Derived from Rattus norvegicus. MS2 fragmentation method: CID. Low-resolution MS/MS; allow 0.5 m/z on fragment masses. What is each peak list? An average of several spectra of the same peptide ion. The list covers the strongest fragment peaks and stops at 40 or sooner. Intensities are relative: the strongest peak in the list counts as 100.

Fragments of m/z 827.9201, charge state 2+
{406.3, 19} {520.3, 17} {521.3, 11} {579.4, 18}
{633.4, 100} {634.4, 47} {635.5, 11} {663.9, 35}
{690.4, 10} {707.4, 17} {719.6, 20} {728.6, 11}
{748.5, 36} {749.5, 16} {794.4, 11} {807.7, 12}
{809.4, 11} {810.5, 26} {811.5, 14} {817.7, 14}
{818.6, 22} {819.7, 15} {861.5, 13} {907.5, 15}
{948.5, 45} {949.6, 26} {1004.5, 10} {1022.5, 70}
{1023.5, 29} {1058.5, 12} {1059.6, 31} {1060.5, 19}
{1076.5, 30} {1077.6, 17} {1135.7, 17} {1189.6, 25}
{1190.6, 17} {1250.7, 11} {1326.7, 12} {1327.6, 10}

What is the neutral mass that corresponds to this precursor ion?
1653.826 Da, calculated as (m/z − 1.00728) × 2.

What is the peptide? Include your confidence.
  AKEHLQSLDINC(+57.02)AR (very high, 99%)

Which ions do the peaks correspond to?
406.3 = y3; 520.3 = y4; 579.4 = b5; 633.4 = y5; 634.4 = y5+i; 663.9 = y11²⁺; 690.4 = b6-NH3; 707.4 = b6; 719.6 = y12-H2O²⁺; 728.6 = y12²⁺; 748.5 = y6; 749.5 = y6+i; 794.4 = b7; 861.5 = y7; 907.5 = b8; 948.5 = y8; 949.6 = y8+i; 1004.5 = b9-H2O; 1022.5 = b9; 1023.5 = b9+i; 1076.5 = y9; 1077.6 = y9+i; 1135.7 = b10; 1189.6 = y10; 1190.6 = y10+i; 1326.7 = y11; 1327.6 = y11+i

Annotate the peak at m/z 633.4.
The peak at m/z 633.4 is y5: the last 5 residues (INCAR), charge 1+.

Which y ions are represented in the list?
y3, y4, y5, y6, y7, y8, y9, y10, y11 and y12.